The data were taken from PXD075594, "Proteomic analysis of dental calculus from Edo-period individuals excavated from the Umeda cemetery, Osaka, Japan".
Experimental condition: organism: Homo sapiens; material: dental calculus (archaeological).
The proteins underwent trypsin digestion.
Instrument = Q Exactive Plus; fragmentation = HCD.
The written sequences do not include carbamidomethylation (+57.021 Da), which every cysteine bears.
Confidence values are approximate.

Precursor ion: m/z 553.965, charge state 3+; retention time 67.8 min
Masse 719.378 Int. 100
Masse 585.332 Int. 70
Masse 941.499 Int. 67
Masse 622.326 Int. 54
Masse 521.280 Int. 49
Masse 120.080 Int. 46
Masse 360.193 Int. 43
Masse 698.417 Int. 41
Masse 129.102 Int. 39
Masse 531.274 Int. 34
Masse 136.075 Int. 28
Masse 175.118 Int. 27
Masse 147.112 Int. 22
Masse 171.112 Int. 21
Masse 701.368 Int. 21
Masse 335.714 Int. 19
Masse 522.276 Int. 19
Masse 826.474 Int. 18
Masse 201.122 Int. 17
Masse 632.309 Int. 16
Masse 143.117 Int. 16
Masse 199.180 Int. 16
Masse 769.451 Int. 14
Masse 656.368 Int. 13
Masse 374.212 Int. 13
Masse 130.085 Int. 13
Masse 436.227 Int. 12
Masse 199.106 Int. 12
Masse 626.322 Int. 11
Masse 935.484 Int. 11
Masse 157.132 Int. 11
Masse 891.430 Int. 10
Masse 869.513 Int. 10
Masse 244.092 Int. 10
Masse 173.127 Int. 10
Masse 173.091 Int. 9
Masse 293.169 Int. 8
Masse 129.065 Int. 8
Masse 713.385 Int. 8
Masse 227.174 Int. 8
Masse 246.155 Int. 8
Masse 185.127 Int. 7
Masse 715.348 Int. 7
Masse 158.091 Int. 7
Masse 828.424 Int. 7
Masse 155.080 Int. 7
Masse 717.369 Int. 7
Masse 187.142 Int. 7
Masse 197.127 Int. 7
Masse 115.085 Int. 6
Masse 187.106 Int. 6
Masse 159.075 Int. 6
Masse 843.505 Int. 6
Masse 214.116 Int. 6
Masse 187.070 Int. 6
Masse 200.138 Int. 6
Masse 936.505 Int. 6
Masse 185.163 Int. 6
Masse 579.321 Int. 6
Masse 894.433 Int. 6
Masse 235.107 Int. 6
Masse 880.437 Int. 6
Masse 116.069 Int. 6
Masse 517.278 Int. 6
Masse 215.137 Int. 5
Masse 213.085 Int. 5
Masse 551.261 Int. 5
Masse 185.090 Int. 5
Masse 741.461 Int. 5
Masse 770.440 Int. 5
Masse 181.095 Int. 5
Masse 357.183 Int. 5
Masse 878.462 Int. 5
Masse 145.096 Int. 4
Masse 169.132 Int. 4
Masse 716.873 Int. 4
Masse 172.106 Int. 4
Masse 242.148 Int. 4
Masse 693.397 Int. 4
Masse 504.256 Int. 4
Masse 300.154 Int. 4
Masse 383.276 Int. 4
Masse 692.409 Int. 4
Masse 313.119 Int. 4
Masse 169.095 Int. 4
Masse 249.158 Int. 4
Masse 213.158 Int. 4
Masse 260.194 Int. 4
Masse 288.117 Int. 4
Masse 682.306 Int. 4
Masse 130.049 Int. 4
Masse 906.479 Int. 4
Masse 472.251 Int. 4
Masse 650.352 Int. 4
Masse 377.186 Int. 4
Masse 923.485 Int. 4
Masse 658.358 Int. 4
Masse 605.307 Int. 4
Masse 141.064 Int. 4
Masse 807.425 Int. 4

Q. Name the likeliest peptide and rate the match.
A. LLRSDIAGDPTFQAR
Probability: 99%

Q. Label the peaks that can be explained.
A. [(175.118, "y1"), (246.155, "y2"), (374.212, "y3"), (521.280, "y4"), (622.326, "y5"), (719.378, "y6"), (360.193, "y6^2+"), (891.430, "y8"), (227.174, "b2"), (383.276, "b3"), (585.332, "b5"), (293.169, "b5^2+"), (698.417, "b6"), (769.451, "b7"), (826.474, "b8"), (941.499, "b9"), (158.091, "y1-17"), (357.183, "y3-17"), (504.256, "y4-17"), (605.307, "y5-17"), (701.368, "y6-18"), (923.485, "b9-18"), (199.180, "a2"), (741.461, "a7"), (129.065, "int. AG"), (157.132, "int. IA-28"), (171.112, "int. PT-28"), (181.095, "int. PT-18"), (185.090, "int. DP-28"), (185.127, "int. IA"), (199.106, "int. PT"), (213.085, "int. DP"), (242.148, "int. IAG"), (244.092, "int. AGD"), (300.154, "int. DIA"), (472.251, "int. LRSD"), (120.080, "imm F")]

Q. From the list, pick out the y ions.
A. y1, y2, y3, y4, y5, y6 and y8.

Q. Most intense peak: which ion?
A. That peak, m/z 719.378, is y6: the last 6 residues (PTFQAR), charge 1+.